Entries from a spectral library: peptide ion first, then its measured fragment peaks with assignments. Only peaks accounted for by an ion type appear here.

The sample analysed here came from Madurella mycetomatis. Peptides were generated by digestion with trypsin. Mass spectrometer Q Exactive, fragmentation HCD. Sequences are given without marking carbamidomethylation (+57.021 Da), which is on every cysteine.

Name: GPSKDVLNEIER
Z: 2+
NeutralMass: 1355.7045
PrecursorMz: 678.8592
msms:
  - {mz: 155.081, intensity: 44, label: "b2"}
  - {mz: 158.091, intensity: 9, label: "y1-NH3"}
  - {mz: 175.119, intensity: 74, label: "y1"}
  - {mz: 214.118, intensity: 16, label: "a3"}
  - {mz: 304.161, intensity: 28, label: "y2"}
  - {mz: 660.328, intensity: 38, label: "y5"}
  - {mz: 773.417, intensity: 43, label: "y6"}
  - {mz: 872.482, intensity: 75, label: "y7"}
  - {mz: 987.511, intensity: 100, label: "y8"}
  - {mz: 1115.603, intensity: 23, label: "y9"}
  - {mz: 1202.633, intensity: 54, label: "y10"}
Posterior probability: 0.99

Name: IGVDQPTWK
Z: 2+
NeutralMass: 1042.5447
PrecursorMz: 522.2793
msms:
  - {mz: 143.118, intensity: 11, label: "a2"}
  - {mz: 147.113, intensity: 18, label: "y1"}
  - {mz: 157.097, intensity: 11, label: "int GV"}
  - {mz: 159.092, intensity: 47, label: "imm(W)"}
  - {mz: 171.113, intensity: 31, label: "b2"}
  - {mz: 181.097, intensity: 9, label: "int PT-H2O"}
  - {mz: 199.108, intensity: 14, label: "int PT"}
  - {mz: 215.102, intensity: 5, label: "int VD"}
  - {mz: 226.119, intensity: 6, label: "int QP"}
  - {mz: 244.092, intensity: 33, label: "int DQ"}
  - {mz: 260.138, intensity: 5, label: "int TW-CO"}
  - {mz: 272.123, intensity: 11, label: "int GVD"}
  - {mz: 288.133, intensity: 8, label: "int TW"}
  - {mz: 315.180, intensity: 7, label: "y2-H2O"}
  - {mz: 316.165, intensity: 9, label: "y2-NH3"}
  - {mz: 333.192, intensity: 54, label: "y2"}
  - {mz: 343.162, intensity: 7, label: "int VDQ"}
  - {mz: 367.176, intensity: 17, label: "int PTW-H2O"}
  - {mz: 385.187, intensity: 7, label: "int PTW"}
  - {mz: 400.182, intensity: 7, label: "int GVDQ"}
  - {mz: 434.241, intensity: 22, label: "y3"}
  - {mz: 513.284, intensity: 19, label: "y4-H2O"}
  - {mz: 531.292, intensity: 100, label: "y4"}
  - {mz: 641.343, intensity: 18, label: "y5-H2O"}
  - {mz: 642.327, intensity: 48, label: "y5-NH3"}
  - {mz: 659.348, intensity: 8, label: "y5"}
  - {mz: 757.352, intensity: 5, label: "y6-NH3"}
  - {mz: 774.375, intensity: 29, label: "y6"}
  - {mz: 873.449, intensity: 8, label: "y7"}
  - {mz: 912.458, intensity: 5, label: "y8-H2O"}
  - {mz: 930.466, intensity: 53, label: "y8"}
Posterior probability: 0.99

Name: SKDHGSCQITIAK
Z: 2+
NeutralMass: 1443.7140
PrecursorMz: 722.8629
msms:
  - {mz: 147.113, intensity: 61, label: "y1"}
  - {mz: 187.144, intensity: 15, label: "int IT-CO"}
  - {mz: 195.088, intensity: 10, label: "int HG"}
  - {mz: 197.128, intensity: 12, label: "int IT-H2O"}
  - {mz: 200.140, intensity: 14, label: "y2-H2O"}
  - {mz: 215.140, intensity: 14, label: "int IT"}
  - {mz: 218.150, intensity: 100, label: "y2"}
  - {mz: 253.093, intensity: 43, label: "int DH"}
  - {mz: 313.153, intensity: 20, label: "b3-H2O"}
  - {mz: 331.162, intensity: 15, label: "b3"}
  - {mz: 331.235, intensity: 25, label: "y3"}
  - {mz: 432.284, intensity: 47, label: "y4"}
  - {mz: 440.225, intensity: 32, label: "a4"}
  - {mz: 441.680, intensity: 21, label: "b8-H2O²⁺"}
  - {mz: 442.173, intensity: 12, label: "b8-NH3²⁺"}
  - {mz: 450.686, intensity: 37, label: "b8²⁺"}
  - {mz: 468.219, intensity: 23, label: "b4"}
  - {mz: 507.230, intensity: 19, label: "b9²⁺"}
  - {mz: 525.246, intensity: 16, label: "b5"}
  - {mz: 548.747, intensity: 24, label: "b10-H2O²⁺"}
  - {mz: 549.243, intensity: 29, label: "b10-NH3²⁺"}
  - {mz: 615.298, intensity: 11, label: "y11²⁺"}
  - {mz: 772.310, intensity: 17, label: "b7"}
  - {mz: 882.362, intensity: 23, label: "b8-H2O"}
  - {mz: 900.361, intensity: 47, label: "b8"}
  - {mz: 977.500, intensity: 34, label: "y9"}
  - {mz: 985.448, intensity: 17, label: "a9"}
  - {mz: 1013.443, intensity: 37, label: "b9"}
  - {mz: 1096.487, intensity: 61, label: "b10-H2O"}
  - {mz: 1114.513, intensity: 30, label: "b10"}
  - {mz: 1209.564, intensity: 15, label: "b11-H2O"}
  - {mz: 1227.584, intensity: 12, label: "b11"}
  - {mz: 1298.627, intensity: 13, label: "b12"}
Posterior probability: 0.99

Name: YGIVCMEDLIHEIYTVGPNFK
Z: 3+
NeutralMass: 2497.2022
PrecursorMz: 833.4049
msms:
  - {mz: 143.117, intensity: 16, label: "int GI-CO"}
  - {mz: 147.113, intensity: 14, label: "y1"}
  - {mz: 155.081, intensity: 7, label: "int GP"}
  - {mz: 171.113, intensity: 10, label: "int GI"}
  - {mz: 193.097, intensity: 11, label: "a2"}
  - {mz: 201.123, intensity: 7, label: "int TV"}
  - {mz: 212.102, intensity: 19, label: "int PN"}
  - {mz: 221.092, intensity: 57, label: "b2"}
  - {mz: 245.076, intensity: 9, label: "int ED"}
  - {mz: 260.106, intensity: 24, label: "int VC"}
  - {mz: 264.084, intensity: 13, label: "int CM-CO"}
  - {mz: 267.109, intensity: 25, label: "int HE"}
  - {mz: 269.123, intensity: 7, label: "int GPN"}
  - {mz: 292.078, intensity: 17, label: "int CM"}
  - {mz: 294.181, intensity: 23, label: "y2"}
  - {mz: 334.176, intensity: 47, label: "b3"}
  - {mz: 358.159, intensity: 7, label: "int EDL"}
  - {mz: 362.185, intensity: 12, label: "int IHE-H2O"}
  - {mz: 376.117, intensity: 13, label: "int MED"}
  - {mz: 380.192, intensity: 17, label: "int IHE"}
  - {mz: 391.146, intensity: 9, label: "int VCM"}
  - {mz: 391.199, intensity: 8, label: "y3-NH3"}
  - {mz: 416.193, intensity: 7, label: "int GPNF"}
  - {mz: 421.120, intensity: 10, label: "int CME"}
  - {mz: 488.254, intensity: 8, label: "y4-NH3"}
  - {mz: 505.278, intensity: 34, label: "y4"}
  - {mz: 536.148, intensity: 28, label: "int CMED"}
  - {mz: 545.276, intensity: 12, label: "y5-NH3"}
  - {mz: 562.299, intensity: 100, label: "y5"}
  - {mz: 661.371, intensity: 26, label: "y6"}
  - {mz: 762.411, intensity: 27, label: "y7"}
  - {mz: 925.476, intensity: 31, label: "y8"}
  - {mz: 1038.568, intensity: 17, label: "y9"}
  - {mz: 1167.597, intensity: 19, label: "y10"}
  - {mz: 1304.676, intensity: 34, label: "y11"}
  - {mz: 1417.756, intensity: 11, label: "y12"}
Posterior probability: 0.99

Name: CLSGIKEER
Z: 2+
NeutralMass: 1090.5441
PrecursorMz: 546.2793
msms:
  - {mz: 158.093, intensity: 4, label: "y1-NH3"}
  - {mz: 173.128, intensity: 1, label: "int LS-CO"}
  - {mz: 175.119, intensity: 22, label: "y1"}
  - {mz: 183.113, intensity: 4, label: "int LS-H2O"}
  - {mz: 201.124, intensity: 2, label: "int LS"}
  - {mz: 240.135, intensity: 4, label: "int KE-H2O"}
  - {mz: 246.127, intensity: 99, label: "a2"}
  - {mz: 258.144, intensity: 3, label: "int KE"}
  - {mz: 274.122, intensity: 10, label: "b2"}
  - {mz: 281.152, intensity: 1, label: "y4²⁺"}
  - {mz: 287.136, intensity: 2, label: "y2-NH3"}
  - {mz: 304.162, intensity: 30, label: "y2"}
  - {mz: 343.144, intensity: 2, label: "b3-H2O"}
  - {mz: 361.153, intensity: 7, label: "b3"}
  - {mz: 366.206, intensity: 4, label: "y6²⁺"}
  - {mz: 400.165, intensity: 4, label: "b4-H2O"}
  - {mz: 409.722, intensity: 13, label: "y7²⁺"}
  - {mz: 415.194, intensity: 2, label: "y3-H2O"}
  - {mz: 418.175, intensity: 3, label: "b4"}
  - {mz: 433.205, intensity: 12, label: "y3"}
  - {mz: 466.266, intensity: 4, label: "y8²⁺"}
  - {mz: 537.273, intensity: 2, label: "p-H2O²⁺"}
  - {mz: 537.769, intensity: 3, label: "p-NH3²⁺"}
  - {mz: 544.272, intensity: 4, label: "y4-NH3"}
  - {mz: 561.299, intensity: 27, label: "y4"}
  - {mz: 674.383, intensity: 6, label: "y5"}
  - {mz: 714.381, intensity: 3, label: "y6-NH3"}
  - {mz: 731.405, intensity: 28, label: "y6"}
  - {mz: 800.427, intensity: 5, label: "y7-H2O"}
  - {mz: 801.412, intensity: 11, label: "y7-NH3"}
  - {mz: 818.437, intensity: 100, label: "y7"}
  - {mz: 931.517, intensity: 9, label: "y8"}
Posterior probability: 0.99